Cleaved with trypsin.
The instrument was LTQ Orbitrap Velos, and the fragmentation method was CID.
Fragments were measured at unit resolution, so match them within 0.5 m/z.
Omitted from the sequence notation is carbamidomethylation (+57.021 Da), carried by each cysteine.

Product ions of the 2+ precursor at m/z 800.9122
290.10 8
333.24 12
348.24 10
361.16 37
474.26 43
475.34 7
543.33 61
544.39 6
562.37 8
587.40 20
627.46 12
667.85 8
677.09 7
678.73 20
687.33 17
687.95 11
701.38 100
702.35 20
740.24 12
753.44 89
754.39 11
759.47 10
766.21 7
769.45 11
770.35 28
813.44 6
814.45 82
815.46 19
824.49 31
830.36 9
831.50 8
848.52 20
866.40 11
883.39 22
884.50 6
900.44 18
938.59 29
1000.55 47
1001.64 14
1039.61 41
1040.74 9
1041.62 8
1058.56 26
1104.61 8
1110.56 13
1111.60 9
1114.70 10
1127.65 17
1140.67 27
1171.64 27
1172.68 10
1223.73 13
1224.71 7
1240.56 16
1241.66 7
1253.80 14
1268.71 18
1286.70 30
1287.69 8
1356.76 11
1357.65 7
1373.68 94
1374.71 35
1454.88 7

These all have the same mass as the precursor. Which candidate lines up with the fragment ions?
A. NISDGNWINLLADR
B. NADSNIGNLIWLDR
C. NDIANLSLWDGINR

The answer is NISDGNWINLLADR, option A. Tally of matched b and y ions: 15 for A, 3 for B and 0 for C.

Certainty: probable, 90%
Explained peaks:
701.38	y6
1373.68	y12
814.45	y7
1000.55	y8
474.26	y4
361.16	y3
1374.71	y12 isotope
1286.70	y11
770.35	b7-NH3
1171.64	y10
883.39	b8-NH3
702.35	y6 isotope
587.40	y5
815.46	y7 isotope
900.44	b8
1268.71	y11-H2O
1127.65	b10
687.33	y12 2+
1240.56	b11
1001.64	y8 isotope
1110.56	b10-NH3
1172.68	y10 isotope
1114.70	y9
1111.60	b10-NH3 isotope
1287.69	y11 isotope
290.10	y2
475.34	y4 isotope
1241.66	b11 isotope
884.50	b8-NH3 isotope